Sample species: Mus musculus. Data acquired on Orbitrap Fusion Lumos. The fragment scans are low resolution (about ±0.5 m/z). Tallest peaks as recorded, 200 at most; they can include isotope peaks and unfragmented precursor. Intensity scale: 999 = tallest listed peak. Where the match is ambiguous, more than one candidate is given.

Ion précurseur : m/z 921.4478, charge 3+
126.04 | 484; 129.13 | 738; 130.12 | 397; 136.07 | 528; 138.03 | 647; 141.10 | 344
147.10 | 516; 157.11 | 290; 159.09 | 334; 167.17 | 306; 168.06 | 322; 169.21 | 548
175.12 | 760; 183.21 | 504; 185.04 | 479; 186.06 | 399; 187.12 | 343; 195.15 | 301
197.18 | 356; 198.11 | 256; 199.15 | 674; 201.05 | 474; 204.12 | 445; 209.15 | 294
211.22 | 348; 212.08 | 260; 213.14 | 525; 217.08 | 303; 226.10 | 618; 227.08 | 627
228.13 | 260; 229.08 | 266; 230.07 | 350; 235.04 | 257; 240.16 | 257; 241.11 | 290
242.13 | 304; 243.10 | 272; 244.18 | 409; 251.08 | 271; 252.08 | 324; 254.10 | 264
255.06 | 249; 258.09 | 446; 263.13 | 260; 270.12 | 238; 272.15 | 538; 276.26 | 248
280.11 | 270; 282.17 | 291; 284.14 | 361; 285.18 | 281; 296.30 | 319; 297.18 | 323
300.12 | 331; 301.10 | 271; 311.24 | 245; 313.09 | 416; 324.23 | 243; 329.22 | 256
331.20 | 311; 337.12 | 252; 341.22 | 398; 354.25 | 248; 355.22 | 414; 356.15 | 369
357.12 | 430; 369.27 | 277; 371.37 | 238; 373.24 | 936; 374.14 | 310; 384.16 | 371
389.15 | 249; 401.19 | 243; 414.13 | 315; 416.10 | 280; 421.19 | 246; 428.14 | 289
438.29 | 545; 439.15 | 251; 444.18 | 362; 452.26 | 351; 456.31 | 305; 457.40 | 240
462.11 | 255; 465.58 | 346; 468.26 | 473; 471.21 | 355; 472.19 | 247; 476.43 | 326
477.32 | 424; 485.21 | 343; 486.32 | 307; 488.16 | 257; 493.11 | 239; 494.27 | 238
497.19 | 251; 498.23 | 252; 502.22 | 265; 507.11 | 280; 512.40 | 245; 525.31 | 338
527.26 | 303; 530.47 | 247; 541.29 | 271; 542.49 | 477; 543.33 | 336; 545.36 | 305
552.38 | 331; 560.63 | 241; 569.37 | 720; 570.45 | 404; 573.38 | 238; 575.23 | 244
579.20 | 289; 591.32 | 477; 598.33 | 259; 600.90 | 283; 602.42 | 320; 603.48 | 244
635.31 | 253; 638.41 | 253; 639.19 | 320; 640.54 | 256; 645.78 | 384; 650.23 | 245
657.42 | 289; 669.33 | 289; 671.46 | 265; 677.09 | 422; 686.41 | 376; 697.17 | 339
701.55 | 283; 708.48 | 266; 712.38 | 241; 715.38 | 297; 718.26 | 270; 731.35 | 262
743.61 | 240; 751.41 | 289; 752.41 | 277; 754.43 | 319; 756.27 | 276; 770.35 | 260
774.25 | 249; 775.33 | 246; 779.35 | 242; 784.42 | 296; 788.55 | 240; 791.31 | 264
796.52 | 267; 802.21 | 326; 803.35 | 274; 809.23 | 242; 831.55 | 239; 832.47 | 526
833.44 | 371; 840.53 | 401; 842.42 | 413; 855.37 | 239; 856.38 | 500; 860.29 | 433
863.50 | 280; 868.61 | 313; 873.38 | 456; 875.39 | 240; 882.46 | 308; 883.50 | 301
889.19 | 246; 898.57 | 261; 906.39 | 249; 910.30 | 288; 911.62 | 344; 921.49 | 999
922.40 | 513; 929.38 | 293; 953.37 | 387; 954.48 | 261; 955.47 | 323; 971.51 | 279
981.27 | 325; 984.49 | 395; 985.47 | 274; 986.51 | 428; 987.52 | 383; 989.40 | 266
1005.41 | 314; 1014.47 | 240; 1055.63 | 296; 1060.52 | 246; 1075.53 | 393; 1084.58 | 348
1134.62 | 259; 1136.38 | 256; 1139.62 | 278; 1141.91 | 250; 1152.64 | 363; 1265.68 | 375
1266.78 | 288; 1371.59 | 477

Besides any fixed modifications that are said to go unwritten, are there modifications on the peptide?
Yes, this peptide has phosphorylation on S8.

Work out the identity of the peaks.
{"147.10": "y(1) +K", "276.26": "y(2) +E", "373.24": "y(3) +P", "444.18": "y(4) +A", "545.36": "y(5) +T", "602.42": "y(6) +G", "731.35": "y(7) +E", "860.29": "y(8) +E", "1075.53": "y(10) +SQ", "1371.59": "y(13) +PQA", "686.41": "y(13)++", "791.31": "y(15)++ +PL", "868.61": "y(17)++ +GP", "229.08": "b(2) +MP", "300.12": "b(3) +A", "569.37": "b(5) +LR", "1084.58": "b(10)", "809.23": "b(15)++", "1060.52": "b(21)-H3PO4++", "201.05": "a(2)", "272.15": "a(3)", "889.19": "prec-H3PO4+++", "374.14": "y(3) M+1"}

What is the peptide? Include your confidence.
{"MPALRPPS[+79.9663]PGPPLPQASQEEGTAPEK": "confident, 99%"}

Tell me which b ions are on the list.
b2, b3, b5, b10 and b15.

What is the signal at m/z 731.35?
m/z 731.35 is identified as y(7), representing the last 7 residues (EGTAPEK), charge 1+.

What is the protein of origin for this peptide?
Sterol regulatory element-binding protein cleavage-activating protein (Scap, Q6GQT6), residues 927 to 952.

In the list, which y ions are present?
y1, y2, y3, y4, y5, y6, y7, y8, y10, y13, y15 and y17.